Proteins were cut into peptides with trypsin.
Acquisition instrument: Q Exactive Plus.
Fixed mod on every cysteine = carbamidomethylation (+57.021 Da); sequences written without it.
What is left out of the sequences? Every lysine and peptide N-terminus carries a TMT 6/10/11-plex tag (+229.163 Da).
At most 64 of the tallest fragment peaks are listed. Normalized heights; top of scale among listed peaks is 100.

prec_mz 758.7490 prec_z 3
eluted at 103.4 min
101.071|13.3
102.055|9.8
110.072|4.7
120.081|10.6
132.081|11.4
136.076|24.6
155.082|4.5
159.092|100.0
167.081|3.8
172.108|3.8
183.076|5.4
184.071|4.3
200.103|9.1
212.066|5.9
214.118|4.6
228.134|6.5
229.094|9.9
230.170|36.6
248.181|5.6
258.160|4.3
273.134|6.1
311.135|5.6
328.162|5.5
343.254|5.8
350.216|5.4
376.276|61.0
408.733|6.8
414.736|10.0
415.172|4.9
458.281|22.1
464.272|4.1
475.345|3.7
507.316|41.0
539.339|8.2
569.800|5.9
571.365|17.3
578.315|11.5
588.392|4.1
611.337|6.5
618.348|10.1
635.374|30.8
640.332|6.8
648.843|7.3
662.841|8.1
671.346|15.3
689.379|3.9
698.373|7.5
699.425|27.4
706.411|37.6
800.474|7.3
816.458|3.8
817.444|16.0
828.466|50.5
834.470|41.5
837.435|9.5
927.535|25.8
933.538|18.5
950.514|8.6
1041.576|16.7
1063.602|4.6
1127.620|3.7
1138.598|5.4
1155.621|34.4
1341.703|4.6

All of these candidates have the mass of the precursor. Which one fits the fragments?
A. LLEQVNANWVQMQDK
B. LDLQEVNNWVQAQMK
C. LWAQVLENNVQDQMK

Chosen: B (LDLQEVNNWVQAQMK).

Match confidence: firm
Assignments:
376.276 → y1+
507.316 → y2+
635.374 → y3+
706.411 → y4+
834.470 → y5+
933.538 → y6+
343.254 → b1+
458.281 → b2+
571.365 → b3+
699.425 → b4+
828.466 → b5+
927.535 → b6+
1041.576 → b7+
1155.621 → b8+
1341.703 → b9+
618.348 → y3-NH3+
689.379 → y4-NH3+
817.444 → y5-NH3+
1138.598 → b8-NH3+
800.474 → a5+
1127.620 → a8+
172.108 → internal-QA-CO
200.103 → internal-QA
214.118 → internal-VN
228.134 → internal-VQ
229.094 → internal-NN
328.162 → internal-VNN
415.172 → internal-NNW
101.071 → immonium Q
102.055 → immonium E
159.092 → immonium W
230.170 → whole tag